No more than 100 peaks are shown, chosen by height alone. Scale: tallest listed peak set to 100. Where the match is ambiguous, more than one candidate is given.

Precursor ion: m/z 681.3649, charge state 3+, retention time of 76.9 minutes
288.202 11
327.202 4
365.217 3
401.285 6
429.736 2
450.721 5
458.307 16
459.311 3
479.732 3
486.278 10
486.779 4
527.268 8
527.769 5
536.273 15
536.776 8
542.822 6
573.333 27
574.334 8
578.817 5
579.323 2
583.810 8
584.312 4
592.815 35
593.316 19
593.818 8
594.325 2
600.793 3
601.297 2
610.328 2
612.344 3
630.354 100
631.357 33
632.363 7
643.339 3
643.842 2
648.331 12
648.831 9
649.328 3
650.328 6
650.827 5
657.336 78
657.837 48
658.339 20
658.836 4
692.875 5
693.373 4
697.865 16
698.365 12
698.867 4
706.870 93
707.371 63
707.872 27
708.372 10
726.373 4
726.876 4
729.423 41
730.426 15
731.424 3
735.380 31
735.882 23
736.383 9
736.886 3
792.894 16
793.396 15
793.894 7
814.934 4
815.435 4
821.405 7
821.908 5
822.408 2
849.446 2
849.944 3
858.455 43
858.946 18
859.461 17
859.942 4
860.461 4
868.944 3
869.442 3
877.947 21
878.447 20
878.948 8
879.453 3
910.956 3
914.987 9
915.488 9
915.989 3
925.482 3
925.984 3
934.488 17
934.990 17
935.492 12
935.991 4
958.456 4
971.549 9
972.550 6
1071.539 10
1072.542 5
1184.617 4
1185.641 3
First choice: GGVISDDRGTILEVGDGIIR
Probability correct: 0.99
Formula: C86H148N26O31
Precursor error: -3.7 ppm
Matched intensity: 89%
Bonds covered: 13 of 19
Neutral mass: 2041.073 Da
Order not fixed by the main ion series: G1-V3, D6-T10
Peak annotations: 288.202 -> y2, 327.202 -> b4, 365.217 -> y7++, 401.285 -> y3, 429.736 -> y8++, 458.307 -> y4, 459.311 -> y4 13C, 479.732 -> b10++, 486.278 -> y9++, 486.779 -> y9++ 13C, 527.268 -> b11-H2O++, 527.769 -> b11-H2O++ 13C, 536.273 -> b11++, 536.776 -> b11++ 13C, 542.822 -> y10++, 573.333 -> y5, 574.334 -> y5 13C, 583.810 -> b12-H2O++, 584.312 -> b12-H2O++ 13C, 592.815 -> b12++, 593.316 -> b12++ 13C, 593.818 -> b12++ 13C2, 594.325 -> b12++ 13C3, 610.328 -> y17+++, 612.344 -> y6-H2O, 630.354 -> y6, 631.357 -> y6 13C, 632.363 -> y6 13C2, 648.331 -> b13-H2O++, 648.831 -> b13-H2O++ 13C, 649.328 -> b13-H2O++ 13C2, 657.336 -> b13++, 657.837 -> b13++ 13C, 658.339 -> b13++ 13C2, 658.836 -> b13++ 13C3, 697.865 -> b14-H2O++, 698.365 -> b14-H2O++ 13C, 698.867 -> b14-H2O++ 13C2, 706.870 -> b14++, 707.371 -> b14++ 13C, 707.872 -> b14++ 13C2, 708.372 -> b14++ 13C3, 726.373 -> b15-H2O++, 726.876 -> b15-H2O++ 13C, 729.423 -> y7, 730.426 -> y7 13C, 731.424 -> y7 13C2, 735.380 -> b15++, 735.882 -> b15++ 13C, 736.383 -> b15++ 13C2, 736.886 -> b15++ 13C3, 792.894 -> b16++, 793.396 -> b16++ 13C, 793.894 -> b16++ 13C2, 814.934 -> y15++, 815.435 -> y15++ 13C, 821.405 -> b17++, 821.908 -> b17++ 13C, 822.408 -> b17++ 13C2, 849.446 -> y16-H2O++, 849.944 -> y16-H2O++ 13C, 868.944 -> b18-H2O++, 869.442 -> b18-H2O++ 13C, 877.947 -> b18++, 878.447 -> b18++ 13C, 878.948 -> b18++ 13C2, 879.453 -> b18++ 13C3, 914.987 -> y17++, 915.488 -> y17++ 13C, 915.989 -> y17++ 13C2, 925.482 -> b19-H2O++, 925.984 -> b19-H2O++ 13C, 934.488 -> b19++, 934.990 -> b19++ 13C, 935.492 -> b19++ 13C2, 935.991 -> b19++ 13C3, 958.456 -> b10, 971.549 -> y9, 972.550 -> y9 13C, 1071.539 -> b11, 1072.542 -> b11 13C, 1184.617 -> b12

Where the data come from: The protein sample was treated with trypsin for digestion. Tandem mass spectra were obtained on LTQ Orbitrap Velos by means of CID fragmentation.